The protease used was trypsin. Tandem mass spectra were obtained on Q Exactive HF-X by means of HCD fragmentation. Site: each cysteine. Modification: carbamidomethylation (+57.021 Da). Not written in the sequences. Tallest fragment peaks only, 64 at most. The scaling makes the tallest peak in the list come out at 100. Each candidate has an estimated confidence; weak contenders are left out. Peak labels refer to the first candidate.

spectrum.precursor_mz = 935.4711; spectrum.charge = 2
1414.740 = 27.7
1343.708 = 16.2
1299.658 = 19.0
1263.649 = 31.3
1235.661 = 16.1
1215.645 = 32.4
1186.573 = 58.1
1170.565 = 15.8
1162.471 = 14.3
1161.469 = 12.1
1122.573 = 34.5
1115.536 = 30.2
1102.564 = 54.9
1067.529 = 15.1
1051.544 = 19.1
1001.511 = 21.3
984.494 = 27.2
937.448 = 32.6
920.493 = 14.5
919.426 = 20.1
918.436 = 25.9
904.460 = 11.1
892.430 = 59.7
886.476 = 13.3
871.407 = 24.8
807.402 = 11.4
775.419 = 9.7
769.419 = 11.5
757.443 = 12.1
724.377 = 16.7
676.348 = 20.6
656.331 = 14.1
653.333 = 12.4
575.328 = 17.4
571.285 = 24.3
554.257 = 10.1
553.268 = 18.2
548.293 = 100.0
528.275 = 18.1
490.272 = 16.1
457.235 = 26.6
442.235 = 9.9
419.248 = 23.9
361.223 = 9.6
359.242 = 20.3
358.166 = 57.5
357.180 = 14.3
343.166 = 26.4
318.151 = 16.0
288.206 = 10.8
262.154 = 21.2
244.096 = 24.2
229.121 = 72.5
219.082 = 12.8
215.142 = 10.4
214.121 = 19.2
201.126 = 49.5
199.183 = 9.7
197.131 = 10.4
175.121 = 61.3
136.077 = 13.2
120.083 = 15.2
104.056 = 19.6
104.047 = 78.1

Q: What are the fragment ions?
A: 175.121: y1; 262.154: y2; 361.223: y3; 490.272: y4; 653.333: y5; 724.377: y6; 871.407: y7; 984.494: y8; 1115.536: y9; 1186.573: y10; 1299.658: y11; 229.121: b2; 442.235: b4; 920.493: y8-CH4SO; 1122.573: y10-CH4SO; 1235.661: y11-CH4SO; 553.268: b5-H2O; 554.257: b5-NH3; 201.126: a2; 343.166: internal-VNE; 357.180: internal-NEI; 104.056: imm. M; 136.077: imm. Y

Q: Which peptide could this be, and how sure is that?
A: EVVNEIAMLM(ox)AYEVSR
P(correct): 0.99
Competing matches: nothing close